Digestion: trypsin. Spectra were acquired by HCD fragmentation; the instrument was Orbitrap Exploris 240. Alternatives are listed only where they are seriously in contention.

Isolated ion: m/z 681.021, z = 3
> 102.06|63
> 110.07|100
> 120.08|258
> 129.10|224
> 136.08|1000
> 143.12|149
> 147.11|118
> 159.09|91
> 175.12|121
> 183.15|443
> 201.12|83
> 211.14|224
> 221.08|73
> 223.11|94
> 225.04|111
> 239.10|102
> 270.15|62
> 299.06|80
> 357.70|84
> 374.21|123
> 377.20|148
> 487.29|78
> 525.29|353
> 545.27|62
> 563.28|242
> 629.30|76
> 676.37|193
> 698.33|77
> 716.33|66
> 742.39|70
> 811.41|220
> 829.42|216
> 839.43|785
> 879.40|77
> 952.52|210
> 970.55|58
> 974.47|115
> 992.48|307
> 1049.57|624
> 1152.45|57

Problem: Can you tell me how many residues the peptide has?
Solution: Number of residues: 16.

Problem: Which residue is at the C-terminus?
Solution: It is lysine (K).

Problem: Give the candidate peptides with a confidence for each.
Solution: KHSEFISYPIYLWTEK, probability 99%

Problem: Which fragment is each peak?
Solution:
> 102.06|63 Imm-E
> 110.07|100 Imm-H
> 120.08|258 Imm-F
> 129.10|224 y1-H2O
> 136.08|1000 Imm-Y
> 143.12|149 unassigned
> 147.11|118 y1
> 159.09|91 Imm-W
> 175.12|121 unassigned
> 183.15|443 internal-PI-CO
> 201.12|83 internal-IS
> 211.14|224 internal-PI
> 221.08|73 unassigned
> 223.11|94 unassigned
> 225.04|111 unassigned
> 239.10|102 unassigned
> 270.15|62 unassigned
> 299.06|80 unassigned
> 357.70|84 unassigned
> 374.21|123 internal-YPI
> 377.20|148 y3
> 487.29|78 internal-PIYL
> 525.29|353 y8^2+
> 545.27|62 b9^2+
> 563.28|242 y4
> 629.30|76 b5
> 676.37|193 y5
> 698.33|77 unassigned
> 716.33|66 unassigned
> 742.39|70 b6
> 811.41|220 b7-H2O
> 829.42|216 b7
> 839.43|785 y6
> 879.40|77 unassigned
> 952.52|210 y7
> 970.55|58 unassigned
> 974.47|115 b8-H2O
> 992.48|307 b8
> 1049.57|624 y8
> 1152.45|57 unassigned

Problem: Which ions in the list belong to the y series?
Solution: y1, y3, y4, y5, y6, y7 and y8.

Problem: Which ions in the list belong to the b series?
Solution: b5, b6, b7, b8 and b9.